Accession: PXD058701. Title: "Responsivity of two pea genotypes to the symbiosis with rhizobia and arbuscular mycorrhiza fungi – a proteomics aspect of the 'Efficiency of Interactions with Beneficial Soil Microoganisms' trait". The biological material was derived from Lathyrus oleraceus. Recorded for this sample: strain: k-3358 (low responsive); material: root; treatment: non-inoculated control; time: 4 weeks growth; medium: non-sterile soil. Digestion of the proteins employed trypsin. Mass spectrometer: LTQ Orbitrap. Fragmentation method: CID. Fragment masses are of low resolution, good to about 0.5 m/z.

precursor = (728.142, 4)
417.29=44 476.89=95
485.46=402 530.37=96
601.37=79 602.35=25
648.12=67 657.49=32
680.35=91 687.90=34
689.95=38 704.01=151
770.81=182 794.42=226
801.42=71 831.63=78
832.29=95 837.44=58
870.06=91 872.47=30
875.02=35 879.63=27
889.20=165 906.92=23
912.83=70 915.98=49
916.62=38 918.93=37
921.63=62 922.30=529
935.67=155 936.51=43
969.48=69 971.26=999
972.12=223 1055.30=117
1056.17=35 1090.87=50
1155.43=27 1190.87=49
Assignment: GVMLGPDQHVILHMLDIAPAAEALNGVK (confident, 99%)
Modifications: none | Calculated monoisotopic mass: 2908.5303 Da | Matched intensity: 75% | Backbone bonds with an ion: 9 of 27 | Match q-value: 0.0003 | Protein: Malate dehydrogenase (KIW84_063608, A0A9D5A7Y5) | Stretches of unproven order: G1-I17, A21-E22, N25-G26
Fragment matches:
- y4, 417.29
- y10^2+, 485.46
- y5, 530.37
- y6, 601.37
- y6 M+1, 602.35
- b19^3+, 680.35
- b20^3+, 704.01
- b22^3+, 770.81
- b23^3+, 794.42
- y8, 801.42
- b16-H2O^2+ or b25^3+, 870.06
- y9, 872.47
- b26^3+, 889.20
- b27^3+, 922.30
- b17^2+, 935.67
- y10, 969.48
- b18^2+, 971.26
- b20^2+, 1055.30
- b23^2+, 1190.87